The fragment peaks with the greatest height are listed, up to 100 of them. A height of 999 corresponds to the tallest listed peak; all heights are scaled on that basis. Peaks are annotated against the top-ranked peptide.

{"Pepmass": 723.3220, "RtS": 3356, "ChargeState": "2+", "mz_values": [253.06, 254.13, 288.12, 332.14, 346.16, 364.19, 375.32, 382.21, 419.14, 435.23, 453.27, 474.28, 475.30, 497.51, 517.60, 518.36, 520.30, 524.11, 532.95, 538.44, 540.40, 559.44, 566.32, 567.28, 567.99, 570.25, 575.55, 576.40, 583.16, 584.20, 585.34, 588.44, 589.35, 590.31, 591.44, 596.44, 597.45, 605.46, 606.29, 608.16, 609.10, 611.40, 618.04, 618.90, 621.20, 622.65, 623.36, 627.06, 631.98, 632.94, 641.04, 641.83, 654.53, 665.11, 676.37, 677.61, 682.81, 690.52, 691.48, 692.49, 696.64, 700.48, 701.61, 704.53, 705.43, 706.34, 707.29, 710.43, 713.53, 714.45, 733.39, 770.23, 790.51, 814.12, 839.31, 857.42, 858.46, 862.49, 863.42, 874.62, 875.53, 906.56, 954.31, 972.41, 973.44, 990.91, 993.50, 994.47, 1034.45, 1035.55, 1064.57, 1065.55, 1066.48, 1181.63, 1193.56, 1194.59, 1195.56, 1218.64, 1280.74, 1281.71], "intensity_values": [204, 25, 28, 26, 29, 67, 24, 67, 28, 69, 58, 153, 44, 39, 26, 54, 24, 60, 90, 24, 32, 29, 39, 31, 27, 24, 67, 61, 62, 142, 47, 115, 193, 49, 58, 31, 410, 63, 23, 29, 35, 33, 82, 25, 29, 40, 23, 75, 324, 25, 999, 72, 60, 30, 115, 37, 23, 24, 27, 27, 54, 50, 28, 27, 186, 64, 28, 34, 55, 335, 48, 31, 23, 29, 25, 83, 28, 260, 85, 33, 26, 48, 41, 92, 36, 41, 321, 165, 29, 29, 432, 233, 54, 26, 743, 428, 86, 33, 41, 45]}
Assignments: y2 +SF 253.06; y3 +E 382.21; y4 +A 453.27; y5 +M 584.20; y8 +SGE 857.42; y9 +D 972.41; b3 +ARF 375.32; b4 +V 474.28; b5 +D 589.35; b6 +S 676.37; b7 +G 733.39; b8 +E 862.49; b9 +M 993.50; b10 +A 1064.57; b10(2+) 532.95; b11 +E 1193.56; b11(2+) 597.45; b12 +S 1280.74; b12(2+) 641.04; y3-H2O 364.19; y4-H2O 435.23; y5-H2O 566.32; b11-H2O(2+) 588.44; b12-H2O(2+) 631.98; a7 705.43; parent-H2O(2+) 714.45; b4 13C 475.30; y5 13C 585.34; b5 13C 590.31; y8 13C 858.46; b8 13C 863.42; y9 13C 973.44; b9 13C 994.47; b10 13C 1065.55; b11 13C 1194.59
Top hit: ARFVDSGEMAESF
Confidence in the match: 0.99
Other candidates: none
Mods: none
Monoisotopic mass: 1444.6293 Da
Precursor mass error: +0.1 ppm
Matched intensity: 73%
Backbone bonds with an ion: 10 of 12
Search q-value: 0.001
Protein's organism: Homo sapiens
Precursor neutral mass: 1444.629 Da
Cleavage: one end was not made by the enzyme

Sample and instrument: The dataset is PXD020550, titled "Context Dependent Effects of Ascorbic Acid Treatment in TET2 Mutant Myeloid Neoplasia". The analysed material came from Homo sapiens. The study examines how ascorbic acid restores TET2 dioxygenase activity in TET2-mutant myeloid neoplasia and how lysine acetylation of TET2 modulates this effect. These runs are LC-MS/MS analyses of TET2 protein, ectopically expressed in HEK293T cells and immunoprecipitated, to map lysine acetylation sites. The digesting enzyme was trypsin. The instrument in this experiment was LTQ Orbitrap Elite; ions were fragmented by CID. Expect fragment mass errors of up to 0.5 m/z.